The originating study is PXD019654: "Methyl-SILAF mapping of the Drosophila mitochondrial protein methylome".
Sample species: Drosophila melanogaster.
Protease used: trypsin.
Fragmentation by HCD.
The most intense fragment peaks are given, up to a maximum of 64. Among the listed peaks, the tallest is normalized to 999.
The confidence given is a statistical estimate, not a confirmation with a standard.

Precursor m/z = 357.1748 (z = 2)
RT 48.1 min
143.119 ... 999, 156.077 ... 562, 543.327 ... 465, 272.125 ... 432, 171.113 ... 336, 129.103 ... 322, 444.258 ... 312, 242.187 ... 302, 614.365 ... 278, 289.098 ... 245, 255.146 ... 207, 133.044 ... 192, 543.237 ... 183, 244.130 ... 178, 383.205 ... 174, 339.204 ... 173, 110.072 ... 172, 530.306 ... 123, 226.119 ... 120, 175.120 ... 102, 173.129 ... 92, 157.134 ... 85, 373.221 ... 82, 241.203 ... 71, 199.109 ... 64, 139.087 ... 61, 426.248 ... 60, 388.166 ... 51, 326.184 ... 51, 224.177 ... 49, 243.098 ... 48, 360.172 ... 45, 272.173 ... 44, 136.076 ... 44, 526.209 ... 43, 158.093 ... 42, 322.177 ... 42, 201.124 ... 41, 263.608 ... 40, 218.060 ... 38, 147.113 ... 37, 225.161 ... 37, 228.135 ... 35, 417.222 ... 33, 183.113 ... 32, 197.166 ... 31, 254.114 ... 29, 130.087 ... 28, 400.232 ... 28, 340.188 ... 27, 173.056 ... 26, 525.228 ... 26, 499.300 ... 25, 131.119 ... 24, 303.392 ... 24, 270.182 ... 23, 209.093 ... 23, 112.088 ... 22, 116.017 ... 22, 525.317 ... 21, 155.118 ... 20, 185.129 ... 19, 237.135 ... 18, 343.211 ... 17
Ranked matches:
#1 GLC(+57.02)GAVH (0.98)
Chemical formula: C29H48N10O9S | Error: +3.4 ppm | Explained intensity: 49% | Backbone bonds with an ion: 5 of 6 | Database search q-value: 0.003 | Protein match: ATP synthase subunit gamma, mitochondrial (ATPsyngamma, O01666) | Residues: 103-109
Fragment assignments: 143.119 [a2] | 156.077 [y1] | 272.125 [y5^2] | 171.113 [b2] | 289.098 [int(C(+57.02)GA)] | 255.146 [y2] | 133.044 [C(cam) immonium] | 543.237 [y5] | 383.205 [y4] | 110.072 [H immonium] | 388.166 [b4] | 326.184 [y3] | 360.172 [a4] | 218.060 [int(C(+57.02)G)] | 228.135 [int(GAV)] | 237.135 [y2-H2O]